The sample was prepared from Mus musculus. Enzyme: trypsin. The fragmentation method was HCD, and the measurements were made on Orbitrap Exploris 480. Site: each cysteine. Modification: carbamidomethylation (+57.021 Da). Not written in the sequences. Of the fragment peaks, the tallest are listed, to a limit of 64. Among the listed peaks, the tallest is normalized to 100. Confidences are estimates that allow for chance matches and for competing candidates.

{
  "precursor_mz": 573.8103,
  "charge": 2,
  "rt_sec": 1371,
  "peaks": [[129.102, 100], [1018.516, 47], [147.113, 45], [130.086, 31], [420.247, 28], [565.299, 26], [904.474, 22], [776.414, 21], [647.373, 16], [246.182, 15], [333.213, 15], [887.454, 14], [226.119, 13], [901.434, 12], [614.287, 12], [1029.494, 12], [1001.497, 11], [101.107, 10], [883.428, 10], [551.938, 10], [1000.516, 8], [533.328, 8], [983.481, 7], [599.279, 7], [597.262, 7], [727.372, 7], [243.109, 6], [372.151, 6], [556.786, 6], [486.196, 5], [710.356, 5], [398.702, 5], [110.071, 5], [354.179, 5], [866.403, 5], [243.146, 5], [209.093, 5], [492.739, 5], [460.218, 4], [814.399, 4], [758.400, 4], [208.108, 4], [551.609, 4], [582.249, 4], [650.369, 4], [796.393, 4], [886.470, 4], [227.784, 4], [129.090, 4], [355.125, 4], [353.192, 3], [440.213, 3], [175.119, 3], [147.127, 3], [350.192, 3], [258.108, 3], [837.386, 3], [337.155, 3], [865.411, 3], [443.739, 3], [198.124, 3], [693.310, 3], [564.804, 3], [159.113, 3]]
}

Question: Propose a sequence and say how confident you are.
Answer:
1) KNQENISSVK 99%

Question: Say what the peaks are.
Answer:
y1 147.11
y2 246.18
y3 333.21
y4 420.25
y5 533.33
y6 647.37
y7 776.41
y8 904.47
y9 1018.52
b2 243.15
b5 614.29
b6 727.37
b7 814.40
b8 901.43
b9 1000.52
y1-H2O 129.10
y1-NH3 130.09
y7-H2O 758.40
y8-H2O 886.47
y8-NH3 887.45
y8-H2O++ 443.74
y9-NH3 1001.50
b2-NH3 226.12
b3-H2O 353.19
b3-NH3 354.18
b5-NH3 597.26
b7-H2O 796.39
b7-H2O++ 398.70
b8-H2O 883.43
b9-NH3 983.48
a1 101.11
p-H2O++ 564.80
p-NH3++ 565.30
NQ internal 243.11
QE internal 258.11
NQE internal 372.15
NQEN internal 486.20

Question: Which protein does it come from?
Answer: Nebulette (Nebl, B7ZCI2), residues 740 to 749.